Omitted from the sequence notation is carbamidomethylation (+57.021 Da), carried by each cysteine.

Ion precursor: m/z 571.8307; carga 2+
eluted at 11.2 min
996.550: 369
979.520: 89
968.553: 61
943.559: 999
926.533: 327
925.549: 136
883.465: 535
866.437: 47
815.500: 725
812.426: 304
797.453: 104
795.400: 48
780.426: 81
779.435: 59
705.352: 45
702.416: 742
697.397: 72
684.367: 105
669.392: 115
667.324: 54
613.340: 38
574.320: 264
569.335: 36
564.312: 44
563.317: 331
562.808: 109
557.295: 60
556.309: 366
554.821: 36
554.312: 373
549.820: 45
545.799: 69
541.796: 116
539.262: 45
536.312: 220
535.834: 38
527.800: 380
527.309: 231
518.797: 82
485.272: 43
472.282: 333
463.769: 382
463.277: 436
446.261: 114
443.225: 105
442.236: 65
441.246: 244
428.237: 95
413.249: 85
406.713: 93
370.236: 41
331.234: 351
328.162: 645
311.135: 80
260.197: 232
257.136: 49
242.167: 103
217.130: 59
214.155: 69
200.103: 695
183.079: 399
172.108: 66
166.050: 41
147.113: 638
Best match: AQQIKQDAIK
Confidence: very high, 99%
Molecular formula: C49H87N15O16
Theoretical neutral mass: 1141.6455 Da
Mass error: +1.2 ppm
Share of listed intensity explained: 85%
Backbone bonds with an ion: 9 of 9
Protein: Splicing factor Cactin (TGME49_244380, S8GPP8)
Position in protein: 415-424
Order not shown by the fragments: none
Ions assigned: 147.113 = y_1, 172.108 = a_2, 183.079 = b_2-NH3, 200.103 = b_2, 260.197 = y_2, 311.135 = b_3-NH3, 328.162 = b_3, 331.234 = y_3, 406.713 = b_7 2+, 413.249 = a_4, 441.246 = b_4, 442.236 = b_8 2+, 443.225 = int. KQDA, 446.261 = y_4, 463.277 = y_8-H2O 2+, 463.769 = y_8-NH3 2+, 472.282 = y_8 2+, 485.272 = int. IKQD, 527.309 = y_9-H2O 2+, 527.800 = y_9-NH3 2+, 536.312 = y_9 2+, 556.309 = y_5-H2O, 557.295 = y_5-NH3, 563.317 = prec-NH3 2+, 574.320 = y_5, 697.397 = b_6, 702.416 = y_6, 795.400 = b_7-NH3, 812.426 = b_7, 815.500 = y_7, 866.437 = b_8-NH3, 883.465 = b_8, 925.549 = y_8-H2O, 926.533 = y_8-NH3, 943.559 = y_8, 968.553 = a_9, 979.520 = b_9-NH3, 996.550 = b_9

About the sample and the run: The sample originates from Toxoplasma gondii ME49. Sample conditions: extract: streptavidin enrichment of biotinylated proteins, in-gel tryptic digest. Digested with trypsin.